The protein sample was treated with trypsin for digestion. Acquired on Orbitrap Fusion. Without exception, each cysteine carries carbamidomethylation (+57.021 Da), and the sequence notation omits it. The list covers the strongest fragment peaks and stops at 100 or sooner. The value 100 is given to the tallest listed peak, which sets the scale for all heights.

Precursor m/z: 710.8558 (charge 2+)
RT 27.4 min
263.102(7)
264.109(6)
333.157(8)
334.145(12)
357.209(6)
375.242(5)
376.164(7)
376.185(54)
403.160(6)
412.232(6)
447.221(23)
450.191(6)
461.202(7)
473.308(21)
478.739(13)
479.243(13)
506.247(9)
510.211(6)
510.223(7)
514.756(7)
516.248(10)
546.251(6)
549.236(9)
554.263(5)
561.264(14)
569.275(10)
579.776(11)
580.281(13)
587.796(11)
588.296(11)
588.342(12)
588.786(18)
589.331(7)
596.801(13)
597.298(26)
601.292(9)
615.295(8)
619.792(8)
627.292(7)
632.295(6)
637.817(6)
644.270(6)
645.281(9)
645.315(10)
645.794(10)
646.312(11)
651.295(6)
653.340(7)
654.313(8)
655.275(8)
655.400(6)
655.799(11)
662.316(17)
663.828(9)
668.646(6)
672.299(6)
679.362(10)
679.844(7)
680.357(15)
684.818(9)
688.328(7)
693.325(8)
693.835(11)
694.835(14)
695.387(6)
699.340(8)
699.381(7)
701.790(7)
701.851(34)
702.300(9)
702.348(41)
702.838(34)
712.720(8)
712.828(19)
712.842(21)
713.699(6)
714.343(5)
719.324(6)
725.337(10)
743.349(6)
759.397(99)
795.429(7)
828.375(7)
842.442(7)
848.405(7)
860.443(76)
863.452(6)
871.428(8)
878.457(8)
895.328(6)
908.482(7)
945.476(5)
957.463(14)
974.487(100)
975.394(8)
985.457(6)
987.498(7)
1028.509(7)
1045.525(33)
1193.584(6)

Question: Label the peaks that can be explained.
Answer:
| m/z | ion |
|---|---|
| 263.102 | int. DF |
| 333.157 | int. FAN |
| 357.209 | y3-NH3 |
| 376.185 | b3 |
| 447.221 | b4 |
| 473.308 | y4 |
| 478.739 | y9-H2O++ |
| 479.243 | y9-H2O++ iso1 |
| 514.756 | y10-NH3++ |
| 561.264 | b5 |
| 587.796 | y11-H2O++ |
| 588.296 | y11-H2O++ iso1 |
| 596.801 | y11++ |
| 645.281 | b6-NH3 |
| 645.315 | y12-H2O++ |
| 645.794 | y12-NH3++ |
| 654.313 | y12++ |
| 662.316 | b6 |
| 701.851 | parent-H2O++ |
| 702.300 | b7-NH3 |
| 702.348 | parent-NH3++ |
| 759.397 | y7 |
| 842.442 | y8-H2O |
| 860.443 | y8 |
| 957.463 | y9-NH3 |
| 974.487 | y9 |
| 1045.525 | y10 |

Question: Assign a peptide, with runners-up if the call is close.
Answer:
1. IDFANTGNDVNIK (prob. 99%)

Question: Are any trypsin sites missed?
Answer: No site was missed.

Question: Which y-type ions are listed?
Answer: y4, y7, y8, y9, y10, y11 and y12.

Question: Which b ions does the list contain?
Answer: b3, b4, b5 and b6.